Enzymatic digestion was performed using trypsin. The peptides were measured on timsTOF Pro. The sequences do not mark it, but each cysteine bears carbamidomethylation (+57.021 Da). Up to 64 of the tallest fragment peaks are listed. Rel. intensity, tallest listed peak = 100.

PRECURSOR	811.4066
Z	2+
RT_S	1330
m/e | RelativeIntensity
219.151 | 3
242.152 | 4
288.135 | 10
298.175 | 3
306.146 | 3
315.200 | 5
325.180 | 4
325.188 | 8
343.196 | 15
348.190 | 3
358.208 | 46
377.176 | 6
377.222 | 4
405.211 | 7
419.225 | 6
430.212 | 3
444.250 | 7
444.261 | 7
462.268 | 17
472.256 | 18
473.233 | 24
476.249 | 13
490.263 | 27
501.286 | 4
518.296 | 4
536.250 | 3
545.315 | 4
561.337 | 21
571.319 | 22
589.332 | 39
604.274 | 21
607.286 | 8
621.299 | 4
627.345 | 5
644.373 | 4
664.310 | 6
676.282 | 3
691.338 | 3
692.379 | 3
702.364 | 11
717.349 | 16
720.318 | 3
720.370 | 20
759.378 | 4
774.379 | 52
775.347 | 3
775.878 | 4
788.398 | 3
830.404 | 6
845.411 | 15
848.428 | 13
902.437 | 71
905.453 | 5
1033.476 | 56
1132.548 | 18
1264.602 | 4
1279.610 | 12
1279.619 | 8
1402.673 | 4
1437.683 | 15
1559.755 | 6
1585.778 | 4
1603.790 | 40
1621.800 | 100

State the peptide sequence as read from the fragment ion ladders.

From precursor m/z 811.4066 and charge 2+, the neutral mass comes to 1620.799 Da.

y series, read from the C-terminus, beginning at water plus a proton (19.018):
y(n) 358.208: +339.190 = a gap, not read here
y(n) 473.233: +115.025 = D
y(n) 604.274: +131.041 = M
y(n) 717.349: +113.075 = L/I
y(n) 774.379: +57.030 = G
y(n) 845.411: +71.032 = A
y(n) 902.437: +57.026 = G
y(n) 1033.476: +131.039 = M
y(n) 1132.548: +99.072 = V
y(n) 1279.619: +147.071 = F
y(n) 1437.683: +158.064 = perhaps A + S, or G + T (order unknown)
What is left from the last y ion to MH+: 184.12 = perhaps A + L/I (order unknown)

Start at 1.007 (a proton) and follow the b series from the N-terminus:
b(n) 242.152: +241.145 = perhaps L/I + Q (order unknown)
b(n) 343.196: +101.044 = T
b(n) 490.263: +147.067 = F
b(n) 589.332: +99.069 = V
b(n) 720.370: +131.038 = M
b(n) 848.428: +128.058 = perhaps Q, or A + G (order unknown)
b(n) 905.453: +57.025 = G
b(n) 1264.602: +359.149 = a gap, not read here
How far from the last b ion to MH+ minus water? 339.19 = a gap, not read here

The complement of y 1437.683 lies 57.02 from b 242.152: G

Result: <gap 184.12>GTFVMGAGLMD<gap 339.190>, incomplete where a mass is shown. Leu and Ile weigh the same, so both are written L.

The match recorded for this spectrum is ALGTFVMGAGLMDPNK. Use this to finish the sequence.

Gap 184.12 -> AL (184.121)
Gap 339.190 -> PNK (339.191)
The whole peptide comes to 1620.800 Da, against 1620.799 measured.

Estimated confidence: high, 99%
Peaks accounted for:
| m/z | ion |
|---|---|
| 358.21 | y3 |
| 473.23 | y4 |
| 604.27 | y5 |
| 717.35 | y6 |
| 774.38 | y7 |
| 845.41 | y8 |
| 902.44 | y9 |
| 1033.48 | y10 |
| 1132.55 | y11 |
| 1279.62 | y12 |
| 1437.68 | y14 |
| 775.88 | y15^2 |
| 242.15 | b3 |
| 343.20 | b4 |
| 490.26 | b5 |
| 589.33 | b6 |
| 720.37 | b7 |
| 848.43 | b9 |
| 905.45 | b10 |
| 1264.60 | b13 |
| 325.19 | b4-18 |
| 472.26 | b5-18 |
| 571.32 | b6-18 |
| 702.36 | b7-18 |
| 759.38 | b8-18 |
| 315.20 | a4 |
| 462.27 | a5 |
| 561.34 | a6 |
| 692.38 | a7 |
| 1621.80 | prec |
| 288.14 | internal VMG |
| 306.15 | internal GTF |
| 348.19 | internal TFV |
| 405.21 | internal GTFV |
| 419.23 | internal LGTF |